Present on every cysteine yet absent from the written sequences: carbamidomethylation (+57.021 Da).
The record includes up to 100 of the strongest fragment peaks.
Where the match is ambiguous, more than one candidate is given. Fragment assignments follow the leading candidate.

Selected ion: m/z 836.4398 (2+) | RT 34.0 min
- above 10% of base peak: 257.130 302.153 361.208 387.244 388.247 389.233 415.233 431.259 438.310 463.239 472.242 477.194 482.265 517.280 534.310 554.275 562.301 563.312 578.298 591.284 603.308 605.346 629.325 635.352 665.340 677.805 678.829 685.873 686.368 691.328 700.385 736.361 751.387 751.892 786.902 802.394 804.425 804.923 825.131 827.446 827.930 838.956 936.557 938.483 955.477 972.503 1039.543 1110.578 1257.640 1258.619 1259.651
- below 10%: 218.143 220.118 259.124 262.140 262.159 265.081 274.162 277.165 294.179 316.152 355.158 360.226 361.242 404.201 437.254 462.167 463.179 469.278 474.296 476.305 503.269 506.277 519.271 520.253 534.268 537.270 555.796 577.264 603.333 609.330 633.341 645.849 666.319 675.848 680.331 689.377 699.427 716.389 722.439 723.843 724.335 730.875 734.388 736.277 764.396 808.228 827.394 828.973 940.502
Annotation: y(6) = 700.385 | b(3) = 302.153 | y(11)^2+ = 629.325 | b(4) = 415.233 | y(9) = 1039.543 | y(13)^2+ isotope = 751.892 | y(14)^2+ = 786.902 | y(13)^2+ = 751.387 | y(3) = 361.208 | prec-17^2+ = 827.930 | y(10) = 1110.578 | y(11) = 1257.640 | y(8) = 938.483 | b(5) = 562.301 | int(AMLF) = 463.239 | a(6) = 605.346 | prec-18^2+ = 827.446 | a(5) = 534.310 | y(12)^2+ = 685.873 | a(4) = 387.244 | b(9) = 972.503 | y(2) = 262.140 | y(4) = 474.296 | y(10)^2+ = 555.796 | b(6) = 633.341 | b(7) = 734.388 | y(5) = 603.333 | a(3) = 274.162 | b(7)-18 = 716.389
Likeliest peptide: VAMLFATTHPEIVDK 99%
Mods: none
Formula: C76H122N18O22S
Precursor mass error: -3.1 ppm
Intensity explained: 49%
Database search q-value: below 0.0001
Observed mass: 1670.865 Da

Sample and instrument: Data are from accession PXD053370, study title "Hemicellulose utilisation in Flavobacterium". Sample: Flavobacterium sp. F52. Sample conditions: material: whole cells; medium: minimal A medium with glucose. Digestion protease: trypsin. These spectra were measured on Orbitrap Fusion.